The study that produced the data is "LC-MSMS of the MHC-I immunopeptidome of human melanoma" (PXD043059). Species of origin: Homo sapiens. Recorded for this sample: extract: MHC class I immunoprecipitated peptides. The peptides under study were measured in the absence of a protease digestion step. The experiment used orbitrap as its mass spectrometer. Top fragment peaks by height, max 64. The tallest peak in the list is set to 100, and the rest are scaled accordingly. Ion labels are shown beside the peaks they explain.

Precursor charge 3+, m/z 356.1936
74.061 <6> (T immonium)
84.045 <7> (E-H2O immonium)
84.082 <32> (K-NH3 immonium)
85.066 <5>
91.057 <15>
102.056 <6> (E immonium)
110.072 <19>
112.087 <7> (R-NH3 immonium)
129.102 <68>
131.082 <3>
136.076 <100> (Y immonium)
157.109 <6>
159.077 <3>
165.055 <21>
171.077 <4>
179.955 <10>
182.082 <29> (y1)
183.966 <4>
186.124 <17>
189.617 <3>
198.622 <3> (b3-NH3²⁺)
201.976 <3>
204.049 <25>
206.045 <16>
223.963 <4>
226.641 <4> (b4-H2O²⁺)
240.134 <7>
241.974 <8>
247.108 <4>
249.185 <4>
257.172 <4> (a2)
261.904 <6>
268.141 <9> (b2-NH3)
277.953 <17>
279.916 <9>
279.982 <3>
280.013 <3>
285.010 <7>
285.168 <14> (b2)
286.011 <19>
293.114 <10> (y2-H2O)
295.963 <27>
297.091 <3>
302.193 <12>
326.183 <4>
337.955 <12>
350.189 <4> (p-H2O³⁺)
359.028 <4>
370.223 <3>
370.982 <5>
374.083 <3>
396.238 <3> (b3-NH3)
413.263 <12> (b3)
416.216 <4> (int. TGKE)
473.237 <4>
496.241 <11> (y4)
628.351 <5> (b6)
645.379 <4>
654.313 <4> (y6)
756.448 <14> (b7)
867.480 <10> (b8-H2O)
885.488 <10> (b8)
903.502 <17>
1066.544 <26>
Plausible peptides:
1. RQKGTGKEY (0.99)
Elemental formula: C45H75N15O15; Share of listed intensity explained: 41%; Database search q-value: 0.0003; Protein match: Death-associated protein kinase 3 (DAPK3, O43293); Position in protein: 31-39; Protein's organism: Homo sapiens; Order not shown by the fragments: R1-Q2, G4-T5